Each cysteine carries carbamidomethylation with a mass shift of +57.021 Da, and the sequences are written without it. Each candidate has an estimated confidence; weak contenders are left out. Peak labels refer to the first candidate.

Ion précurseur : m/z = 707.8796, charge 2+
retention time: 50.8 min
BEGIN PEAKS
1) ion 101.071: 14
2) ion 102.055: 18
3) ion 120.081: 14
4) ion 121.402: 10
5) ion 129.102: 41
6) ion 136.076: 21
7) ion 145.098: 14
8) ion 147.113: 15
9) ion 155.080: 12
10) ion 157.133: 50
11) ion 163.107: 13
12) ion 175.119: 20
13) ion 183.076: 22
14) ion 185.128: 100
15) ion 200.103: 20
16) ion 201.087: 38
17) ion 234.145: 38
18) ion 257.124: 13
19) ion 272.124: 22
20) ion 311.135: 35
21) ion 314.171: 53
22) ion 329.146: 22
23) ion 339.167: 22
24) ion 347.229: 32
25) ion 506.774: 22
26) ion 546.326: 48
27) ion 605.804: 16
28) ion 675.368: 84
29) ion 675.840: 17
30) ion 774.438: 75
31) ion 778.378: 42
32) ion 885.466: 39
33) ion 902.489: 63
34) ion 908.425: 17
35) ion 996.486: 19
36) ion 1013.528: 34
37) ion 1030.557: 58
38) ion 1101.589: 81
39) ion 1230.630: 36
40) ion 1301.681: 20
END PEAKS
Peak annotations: 147.113 = y1, 234.145 = y2, 347.229 = y3, 546.326 = y5, 675.368 = y6, 774.438 = y7, 902.489 = y8, 1030.557 = y9, 1101.589 = y10, 1230.630 = y11, 1301.681 = y12, 185.128 = b2, 314.171 = b3, 129.102 = y1-H2O, 885.466 = y8-NH3, 1013.528 = y9-NH3, 506.774 = y9-H2O(2+), 157.133 = a2, 183.076 = int(AE-H2O), 200.103 = int(AQ), 201.087 = int(AE), 257.124 = int(QQ), 272.124 = int(AEA), 311.135 = int(EAQ-H2O), 329.146 = int(EAQ), 101.071 = imm Q, 102.055 = imm E
Best match: LAEAQQVEAQLSK - 99%
Formula: C60H103N17O22
Monoisotopic mass: 1413.7464 Da
Error: -1.2 ppm
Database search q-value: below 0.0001
Neutral mass: 1413.745 Da
Residues whose order the peaks leave open: A9-Q10

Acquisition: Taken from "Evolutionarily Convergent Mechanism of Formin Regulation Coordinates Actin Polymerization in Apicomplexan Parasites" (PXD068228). Taxonomy: Toxoplasma gondii ME49. Sample details: strain: ME49; extract: in-gel tryptic digest. Enzymatic digestion was performed using trypsin. Tandem mass spectra were obtained on Orbitrap Eclipse.